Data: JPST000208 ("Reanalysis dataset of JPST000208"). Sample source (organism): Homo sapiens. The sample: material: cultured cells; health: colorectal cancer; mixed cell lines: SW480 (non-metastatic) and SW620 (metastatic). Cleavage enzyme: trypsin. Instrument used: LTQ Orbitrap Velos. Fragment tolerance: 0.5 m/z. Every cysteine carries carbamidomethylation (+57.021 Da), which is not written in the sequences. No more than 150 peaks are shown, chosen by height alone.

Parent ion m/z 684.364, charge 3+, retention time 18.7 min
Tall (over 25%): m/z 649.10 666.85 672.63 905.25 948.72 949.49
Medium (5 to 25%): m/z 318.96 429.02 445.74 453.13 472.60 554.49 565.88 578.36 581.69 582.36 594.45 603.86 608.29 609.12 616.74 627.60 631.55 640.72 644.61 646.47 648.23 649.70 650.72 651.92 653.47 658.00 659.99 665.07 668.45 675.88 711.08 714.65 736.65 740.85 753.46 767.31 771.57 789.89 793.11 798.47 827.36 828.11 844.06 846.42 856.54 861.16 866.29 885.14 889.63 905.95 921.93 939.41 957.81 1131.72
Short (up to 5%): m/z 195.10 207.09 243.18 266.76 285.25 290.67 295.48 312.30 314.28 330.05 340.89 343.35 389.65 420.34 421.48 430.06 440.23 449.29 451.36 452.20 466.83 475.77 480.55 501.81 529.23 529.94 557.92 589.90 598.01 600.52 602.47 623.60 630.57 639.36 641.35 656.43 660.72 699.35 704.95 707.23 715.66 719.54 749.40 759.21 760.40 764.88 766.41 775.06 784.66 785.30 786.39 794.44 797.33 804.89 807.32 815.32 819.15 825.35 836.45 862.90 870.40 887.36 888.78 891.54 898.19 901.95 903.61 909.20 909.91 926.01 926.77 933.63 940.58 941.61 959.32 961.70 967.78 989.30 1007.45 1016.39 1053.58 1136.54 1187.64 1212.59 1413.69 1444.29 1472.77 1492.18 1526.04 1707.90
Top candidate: IESHRHELQGQKPLLEH (secure)
Modifications: none; Molecular formula: C89H143N29O27; Theoretical neutral mass: 2050.0708 Da; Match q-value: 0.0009; Protein match: Protein FAM114A2 (FAM114A2, Q9NRY5); Taxon: Homo sapiens; Neutral mass: 2050.070 Da; Residues the ladder does not order: I1-E2, R5-H6, E7-L8, P13-L15
Labelled peaks:
285.25: y2 +EH
608.29: y5 +PLL
736.65: y6 +K
646.47: y11 2+
793.11: y13 2+ +RH
905.25: y15 2+ +SH
603.86: y15 3+
243.18: b2 +IE
330.05: b3 +S
760.40: b6 +HRH
501.81: b8 2+ +EL
565.88: b9 2+ +Q
1187.64: b10 +G
594.45: b10 2+
948.72: b16 2+
649.70: b11-H2O 2+ or b11-NH3 2+